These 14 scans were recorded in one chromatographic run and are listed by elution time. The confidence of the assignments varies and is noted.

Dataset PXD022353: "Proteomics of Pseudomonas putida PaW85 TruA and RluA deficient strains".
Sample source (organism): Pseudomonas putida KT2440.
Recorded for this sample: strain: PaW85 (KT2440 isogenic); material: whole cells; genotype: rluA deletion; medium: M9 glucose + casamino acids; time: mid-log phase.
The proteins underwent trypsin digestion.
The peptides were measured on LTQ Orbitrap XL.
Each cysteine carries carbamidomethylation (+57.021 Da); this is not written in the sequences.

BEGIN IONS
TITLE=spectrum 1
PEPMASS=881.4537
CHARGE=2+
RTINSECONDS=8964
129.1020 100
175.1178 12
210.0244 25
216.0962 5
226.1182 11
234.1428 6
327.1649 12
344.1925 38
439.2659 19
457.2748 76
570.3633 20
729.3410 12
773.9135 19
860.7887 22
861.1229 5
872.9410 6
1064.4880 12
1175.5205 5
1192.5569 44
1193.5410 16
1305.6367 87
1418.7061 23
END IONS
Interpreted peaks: y1-H2O = 129.10; b2 = 216.10; y2 = 234.14; b3-NH3 = 327.16; b3 = 344.19; b4-H2O = 439.27; b4 = 457.27; b5 = 570.36; y13++ = 773.91; p-NH3++ = 872.94; y9 = 1064.49; y10-NH3 = 1175.52; y10 = 1192.56; y11 = 1305.64; y12 = 1418.71
Ranked matches:
1. TNKIIQQLEAEQ[Deamidated]MSK (30%)
2. TNKIIQQ[Deamidated]LEAEQMSK (30%)
3. TNKIIQQ[Deamidated]IEAEQMSK (30%)

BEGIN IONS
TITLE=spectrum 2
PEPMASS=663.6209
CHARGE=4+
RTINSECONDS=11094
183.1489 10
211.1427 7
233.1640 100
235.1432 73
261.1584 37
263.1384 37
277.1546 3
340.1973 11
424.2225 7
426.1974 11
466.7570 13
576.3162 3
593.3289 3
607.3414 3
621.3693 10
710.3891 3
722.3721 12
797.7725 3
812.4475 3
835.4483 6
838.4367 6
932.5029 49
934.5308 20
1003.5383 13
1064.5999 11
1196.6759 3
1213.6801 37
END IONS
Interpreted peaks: internal PL-CO = 183.15; internal PL = 211.14; a2 = 233.16; internal YV-CO = 235.14; b2 = 261.16; internal YV = 263.14; internal LY = 277.15; internal PNK = 340.20; b3 = 424.22; internal YVY = 426.20; y8++ = 466.76; y5 = 593.33; y11++ = 607.34; internal PNKPLA = 621.37; b19+++ = 710.39; y6 = 722.37; y15++ = 812.45; y7 = 835.45; y8 = 932.50; y9 = 1003.54; y19++ = 1064.60; y11-NH3 = 1196.68; y11 = 1213.68
Ranked matches:
1. FLYVYVNKAPNKPLAPLEAEFVK selected as M+1 (85%)
2. FLYVYVNKAPNKPLAPLDAEFIK selected as M+1 (5%)
Theoretical neutral mass: 2649.4570 Da

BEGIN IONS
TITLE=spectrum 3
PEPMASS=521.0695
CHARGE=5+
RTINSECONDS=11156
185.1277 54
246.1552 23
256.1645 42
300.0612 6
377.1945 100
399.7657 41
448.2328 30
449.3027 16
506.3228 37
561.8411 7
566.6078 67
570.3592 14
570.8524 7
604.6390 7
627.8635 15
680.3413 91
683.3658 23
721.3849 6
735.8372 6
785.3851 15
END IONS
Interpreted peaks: internal LA = 185.13; y2 = 246.16; y3 = 377.19; y4 = 448.23; b14+++ = 566.61; b17+++ = 680.34; b12++ = 735.84; b13++ = 785.39
Ranked matches:
1. RMEGVFDVQRDHVQLLDLAMAR selected as M+2 (80%)

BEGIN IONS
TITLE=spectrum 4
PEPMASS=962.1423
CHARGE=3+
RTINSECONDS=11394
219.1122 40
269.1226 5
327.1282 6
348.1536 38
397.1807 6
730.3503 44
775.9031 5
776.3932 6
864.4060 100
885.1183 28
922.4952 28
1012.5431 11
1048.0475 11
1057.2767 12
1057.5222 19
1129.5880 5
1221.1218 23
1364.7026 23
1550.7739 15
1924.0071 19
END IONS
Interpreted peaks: internal PGN = 269.12; b3 = 327.13; internal PGNQ = 397.18; y14++ = 775.90; y24+++ = 885.12; y8 = 922.50; y13 = 1364.70; y14 = 1550.77; y17 = 1924.01
Ranked matches:
1. NDPGNQYAVPYLWGTNGIGYNVDKVK selected as M+2 (55%)

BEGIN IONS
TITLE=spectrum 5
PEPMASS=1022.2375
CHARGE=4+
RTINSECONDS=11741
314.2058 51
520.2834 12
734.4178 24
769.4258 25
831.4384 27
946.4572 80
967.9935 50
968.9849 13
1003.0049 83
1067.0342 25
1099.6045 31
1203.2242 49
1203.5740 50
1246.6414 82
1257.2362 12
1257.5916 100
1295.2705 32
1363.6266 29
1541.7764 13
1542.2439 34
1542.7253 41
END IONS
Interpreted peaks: b3 = 314.21; y4 = 520.28; y6 = 734.42; y14++ = 831.44; y16++ = 946.46; y17++ = 1003.00; y18++ = 1067.03; y31+++ = 1203.22; y32+++ = 1257.59; y33+++ = 1295.27; y23++ = 1363.63; y26++ = 1542.24
Ranked matches:
1. SLLYCAVGHPLFYADDQ[Deamidated]QIDDERLNSQEAITPTFR selected as M+2 (75%)
2. SLLYCAVGHPLFYADDQQ[Deamidated]IDDERLNSQEAITPTFR selected as M+2 (10%)
Source protein: Transcriptional regulator, LysR family (PP_0595, Q88Q99); Location: 181-215; Species: Pseudomonas putida

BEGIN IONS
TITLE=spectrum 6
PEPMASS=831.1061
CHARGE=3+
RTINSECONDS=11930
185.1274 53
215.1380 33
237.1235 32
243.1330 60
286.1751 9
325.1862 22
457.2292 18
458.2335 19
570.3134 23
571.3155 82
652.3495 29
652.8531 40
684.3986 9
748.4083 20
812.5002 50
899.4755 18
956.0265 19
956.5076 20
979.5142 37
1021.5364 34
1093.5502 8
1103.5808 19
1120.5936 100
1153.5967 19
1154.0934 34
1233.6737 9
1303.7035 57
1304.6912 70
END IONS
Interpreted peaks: b2 = 185.13; b3 = 286.18; y8 = 748.41; y17++ = 899.48; y18++ = 956.03; y19++ = 1021.54; y11 = 1120.59; y21++ = 1153.60; y21++ isotope = 1154.09; y12 = 1233.67
Ranked matches:
1. IATYMLANLHELPFQTSASIAAK selected as M+1 (90%)
Theoretical neutral mass: 2489.2988 Da; Source protein: Transcriptional regulator, RpiR family (PP_3592, Q88GX5); Location: 40-62; Species: Pseudomonas putida

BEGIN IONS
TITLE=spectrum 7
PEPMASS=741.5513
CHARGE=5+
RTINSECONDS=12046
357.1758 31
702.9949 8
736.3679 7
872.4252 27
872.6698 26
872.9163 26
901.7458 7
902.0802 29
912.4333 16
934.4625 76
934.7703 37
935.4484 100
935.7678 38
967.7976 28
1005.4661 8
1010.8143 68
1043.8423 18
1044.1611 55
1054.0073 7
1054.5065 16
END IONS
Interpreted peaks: internal DGAL = 357.18; y17+++ = 702.99; y22+++ = 901.75; y22+++ isotope = 902.08; y15++ = 912.43; y8 = 934.46; y23+++ = 934.77; y24+++ = 967.80; y16++ = 1005.47; y25+++ = 1010.81; y26+++ = 1043.84; y17++ = 1054.01; y9-NH3 = 1054.51
Ranked matches:
1. SEDGALVEVVESKDHPWFVACQFHPEFTSTPR selected as M+2 (90%)
Theoretical neutral mass: 3700.7256 Da; Source protein: CTP synthase (pyrG, Q88MG1); Location: 491-522; Species: Pseudomonas putida

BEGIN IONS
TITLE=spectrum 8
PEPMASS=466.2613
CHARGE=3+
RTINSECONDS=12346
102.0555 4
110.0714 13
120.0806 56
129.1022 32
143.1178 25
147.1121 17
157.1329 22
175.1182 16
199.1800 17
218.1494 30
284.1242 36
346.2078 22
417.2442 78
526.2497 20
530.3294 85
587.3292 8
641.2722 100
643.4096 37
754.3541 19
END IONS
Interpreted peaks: Imm-E = 102.06; y1-H2O = 129.10; y1 = 147.11; y2 = 218.15; b3 = 284.12; y4 = 346.21; y5 = 417.24; b5 = 526.25; y6 = 530.33; b6 = 641.27; y7 = 643.41; b7 = 754.35
Ranked matches:
1. PADLEDILLAGAAK (99%)
Theoretical neutral mass: 1395.7609 Da; Precursor mass error: +0.8 ppm; Source protein: Tryptophan--tRNA ligase (trpS, Q88NA1); Location: 302-315; Species: Pseudomonas putida

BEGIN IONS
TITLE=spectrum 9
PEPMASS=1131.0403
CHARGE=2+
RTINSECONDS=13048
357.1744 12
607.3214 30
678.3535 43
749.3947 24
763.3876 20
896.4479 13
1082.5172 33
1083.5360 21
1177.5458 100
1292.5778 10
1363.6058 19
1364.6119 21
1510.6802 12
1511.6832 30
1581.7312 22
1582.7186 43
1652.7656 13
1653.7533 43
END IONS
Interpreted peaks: b3 = 357.17; b5 = 607.32; b6 = 678.35; b7 = 749.39; y6 = 763.39; b8 = 896.45; b10 = 1082.52; y10 = 1177.55; y11 = 1292.58; y12 = 1363.61; b13-NH3 = 1364.61; y13 = 1510.68; y13 isotope = 1511.68; y14 = 1581.73; y15 = 1652.77
Ranked matches:
1. LQDLHAAFADPAMDAILCMR selected as M+2 (90%)
Theoretical neutral mass: 2258.0646 Da; Source protein: Muramoyltetrapeptide carboxypeptidase (PP_4799, Q88DM6); Location: 69-88; Species: Pseudomonas putida

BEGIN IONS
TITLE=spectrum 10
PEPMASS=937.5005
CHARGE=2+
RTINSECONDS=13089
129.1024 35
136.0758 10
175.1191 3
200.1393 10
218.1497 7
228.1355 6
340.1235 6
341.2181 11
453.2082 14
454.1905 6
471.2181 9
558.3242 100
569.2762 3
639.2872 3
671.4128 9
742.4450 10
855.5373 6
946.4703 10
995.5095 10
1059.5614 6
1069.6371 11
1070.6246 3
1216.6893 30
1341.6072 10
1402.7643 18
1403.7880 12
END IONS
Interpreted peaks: y1-H2O = 129.10; y2-H2O = 200.14; y2 = 218.15; internal NL = 228.14; b4-H2O = 340.12; b5-H2O = 453.21; b5-NH3 = 454.19; b5 = 471.22; y5 = 558.32; b6-H2O = 639.29; y6 = 671.41; y7 = 742.45; y8 = 855.54; y10 = 1069.64; y11 = 1216.69; y12 = 1402.76
Ranked matches:
1. EGGNLWFDVLAIPKDAK selected as M+1 (99%)
Theoretical neutral mass: 1871.9781 Da; Source protein: Spermidine/putrescine ABC transporter-periplasmic subunit (spuE, Q88CK0); Location: 265-281; Species: Pseudomonas putida

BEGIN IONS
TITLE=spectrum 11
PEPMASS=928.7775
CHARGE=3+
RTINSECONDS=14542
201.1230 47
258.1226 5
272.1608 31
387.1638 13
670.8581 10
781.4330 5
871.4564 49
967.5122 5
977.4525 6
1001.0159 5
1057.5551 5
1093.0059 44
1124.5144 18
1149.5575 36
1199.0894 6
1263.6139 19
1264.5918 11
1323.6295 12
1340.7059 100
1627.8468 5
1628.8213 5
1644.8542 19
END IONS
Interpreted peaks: b2 = 258.12; internal LSA = 272.16; b3 = 387.16; y20++ = 1093.01; y21++ = 1149.56; y22++ = 1199.09; y23++ = 1263.61
Ranked matches:
1. WAEVLSADAFSRFEEEGVLNAETGR selected as M+1 (60%)

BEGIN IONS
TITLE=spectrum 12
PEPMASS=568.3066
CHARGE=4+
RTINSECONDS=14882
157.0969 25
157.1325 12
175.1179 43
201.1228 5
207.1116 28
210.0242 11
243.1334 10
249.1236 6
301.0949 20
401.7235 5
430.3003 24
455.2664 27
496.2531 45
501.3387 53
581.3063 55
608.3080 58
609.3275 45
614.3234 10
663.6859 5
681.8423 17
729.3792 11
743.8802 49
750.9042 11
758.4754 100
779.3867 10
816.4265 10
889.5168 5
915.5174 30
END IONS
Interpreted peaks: y2-NH3 = 201.12; internal TF = 249.12; b7++ = 401.72; y4 = 430.30; y5 = 501.34; b11-H2O++ = 608.31; b5-H2O = 614.32; b12-H2O++ = 681.84; y8 = 758.48; y9 = 889.52; b8 = 915.52
Ranked matches:
1. MHIHILGICGTFMGSLAVLAK selected as M+1 (90%)
Theoretical neutral mass: 2268.1945 Da; Source protein: UDP-N-acetylmuramate--L-alanyl-gamma-D-glutamyl-meso-2,6-diaminoheptandioate ligase (mpl, Q88QE7); Location: 1-21; Species: Pseudomonas putida

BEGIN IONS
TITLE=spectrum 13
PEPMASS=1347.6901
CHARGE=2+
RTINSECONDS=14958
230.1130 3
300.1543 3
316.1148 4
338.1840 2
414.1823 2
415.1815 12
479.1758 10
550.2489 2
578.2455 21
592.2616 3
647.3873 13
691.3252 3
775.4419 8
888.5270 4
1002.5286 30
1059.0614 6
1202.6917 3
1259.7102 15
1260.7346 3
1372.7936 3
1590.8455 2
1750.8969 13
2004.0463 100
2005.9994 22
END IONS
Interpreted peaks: internal AEV = 300.15; internal DAE = 316.11; y2 = 338.18; internal PGVC = 414.18; internal DAEV = 415.18; b4 = 479.18; a5 = 550.25; b5 = 578.25; y5 = 647.39; b6 = 691.33; y7 = 775.44; y8 = 888.53; y20++ = 1002.53; y21++ = 1059.06; y12 = 1202.69; y13 = 1259.71; y14 = 1372.79; y16 = 1590.85; y17 = 1750.90; y20 = 2004.05
Ranked matches:
1. YDAEVIPGVCSMLGGASVLGAPLVYR (85%)
Theoretical neutral mass: 2693.3557 Da; Precursor mass error: +3.7 ppm; Source protein: Precorrin-2 C(20)-methyltransferase (cobI, Q88DJ8); Location: 129-154; Species: Pseudomonas putida

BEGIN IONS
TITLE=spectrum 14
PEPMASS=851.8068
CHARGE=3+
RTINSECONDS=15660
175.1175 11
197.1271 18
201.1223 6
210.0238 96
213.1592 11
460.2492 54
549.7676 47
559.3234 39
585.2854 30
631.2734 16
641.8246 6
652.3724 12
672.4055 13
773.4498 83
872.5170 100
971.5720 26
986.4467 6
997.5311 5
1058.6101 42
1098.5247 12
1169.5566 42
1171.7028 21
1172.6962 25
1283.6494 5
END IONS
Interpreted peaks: internal VP = 197.13; internal LS = 201.12; internal LV = 213.16; y4 = 460.25; y5 = 559.32; b6 = 631.27; y6 = 672.41; y7 = 773.45; y8 = 872.52; y10 = 1058.61; b10 = 1098.52; b11 = 1169.56; y11 = 1171.70; y11 isotope = 1172.70
Ranked matches:
1. MDIGDVPAWIALVLSVVTLVAQNK selected as M+1 (90%)
Theoretical neutral mass: 2551.4084 Da; Source protein: Uncharacterized protein (PP_5551, A0A140FWA4); Location: 1-24; Species: Pseudomonas putida